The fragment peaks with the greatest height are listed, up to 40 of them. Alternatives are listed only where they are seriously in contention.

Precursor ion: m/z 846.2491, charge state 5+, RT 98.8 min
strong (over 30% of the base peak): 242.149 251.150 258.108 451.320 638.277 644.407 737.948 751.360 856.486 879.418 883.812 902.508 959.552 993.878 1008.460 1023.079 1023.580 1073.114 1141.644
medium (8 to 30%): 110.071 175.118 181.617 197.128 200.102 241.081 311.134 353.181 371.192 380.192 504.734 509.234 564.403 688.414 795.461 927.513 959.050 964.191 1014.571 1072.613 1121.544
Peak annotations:
110.07 imm. H
175.12 y1
200.10 internal QA
242.15 internal IQ
251.15 b2
258.11 internal QE
353.18 internal EIQ-H2O
371.19 internal EIQ
380.19 b3
504.73 b8^2
509.23 b4
638.28 b5
644.41 y6
688.41 y10^2
737.95 y11^2
751.36 b6
795.46 y12^2
856.49 y8
879.42 b7
902.51 y14^2
959.05 y15^2
959.55 y15^2 13C
1008.46 b8
1014.57 y16-NH3^2
1023.08 y16^2
1023.58 y16^2 13C
1072.61 y17^2
1073.11 y17^2 13C
1121.54 b9
Sequence: LHEEEIQELQAQIQEQHVQIDVDVSK[TMTpro]PDLTAALR (confidence 0.99)
Calculated mass: 4226.2144 Da
Precursor error: -1.2 ppm
Explained intensity: 79%
Taxon: Homo sapiens
Residues the ladder does not order: L1-H2, Q10-H17, D21-V22, S25-K26, P27-D28, L29-L33

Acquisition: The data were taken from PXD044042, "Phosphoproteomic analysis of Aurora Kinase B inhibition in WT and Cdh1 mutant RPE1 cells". Sample source (organism): Homo sapiens. For digestion, trypsin was used. The mass spectrometer used was Orbitrap Eclipse, with HCD as the fragmentation method.